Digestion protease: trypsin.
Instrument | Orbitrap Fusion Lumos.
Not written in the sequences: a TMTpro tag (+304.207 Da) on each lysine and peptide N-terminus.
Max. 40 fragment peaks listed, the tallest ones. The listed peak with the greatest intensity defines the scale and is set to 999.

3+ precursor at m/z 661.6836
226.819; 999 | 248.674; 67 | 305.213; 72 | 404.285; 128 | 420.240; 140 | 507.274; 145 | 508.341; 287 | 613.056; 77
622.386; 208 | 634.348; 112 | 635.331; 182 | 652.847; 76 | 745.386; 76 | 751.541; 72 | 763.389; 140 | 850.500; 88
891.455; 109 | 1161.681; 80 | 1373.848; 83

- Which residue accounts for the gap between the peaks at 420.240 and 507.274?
  For a gap of 87.034, the match is serine (S), with residue mass 87.032.

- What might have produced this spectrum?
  {"N[+0.9840]SQQQNQDLNGK": "confident"}

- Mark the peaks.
  intact tag = 305.21; b1 = 420.24; b2 = 507.27; y2 = 508.34; y3 = 622.39; b3 = 635.33; b4-H2O = 745.39; b4 = 763.39; y5 = 850.50; b5 = 891.46

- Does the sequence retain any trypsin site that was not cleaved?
  None.